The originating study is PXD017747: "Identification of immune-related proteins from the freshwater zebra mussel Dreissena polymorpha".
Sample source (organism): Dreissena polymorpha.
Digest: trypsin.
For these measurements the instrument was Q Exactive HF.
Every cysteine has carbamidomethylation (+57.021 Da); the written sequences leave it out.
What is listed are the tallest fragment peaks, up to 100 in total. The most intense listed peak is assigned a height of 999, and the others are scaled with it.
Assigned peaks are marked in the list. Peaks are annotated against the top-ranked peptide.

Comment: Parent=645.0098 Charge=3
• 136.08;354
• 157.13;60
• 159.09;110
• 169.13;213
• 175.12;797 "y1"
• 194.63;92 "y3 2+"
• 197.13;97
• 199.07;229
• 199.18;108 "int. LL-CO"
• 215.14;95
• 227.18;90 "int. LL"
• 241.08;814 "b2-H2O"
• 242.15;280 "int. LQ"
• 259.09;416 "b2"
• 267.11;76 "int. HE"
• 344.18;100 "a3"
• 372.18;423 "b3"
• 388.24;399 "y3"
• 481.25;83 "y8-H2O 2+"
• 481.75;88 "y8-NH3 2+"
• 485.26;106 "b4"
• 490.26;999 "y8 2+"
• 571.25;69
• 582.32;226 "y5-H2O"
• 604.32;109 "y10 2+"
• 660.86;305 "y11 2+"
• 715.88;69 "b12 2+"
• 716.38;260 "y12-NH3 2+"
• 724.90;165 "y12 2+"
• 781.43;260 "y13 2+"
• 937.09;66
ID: [Acetyl]-SELLQLIDHEIPDGRR
Certainty: very strong
Other possibilities: none close
PTMs: acetylation on the N-terminus
Chemical formula: C83H137N25O28
Theoretical neutral mass: 1932.0065 Da
Matched intensity: 83%
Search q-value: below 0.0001
Protein match: t-SNARE coiled-coil homology domain-containing protein (DPMN_079587, A0A9D3YU16)
Protein positions: 2-17
Taxon: Dreissena polymorpha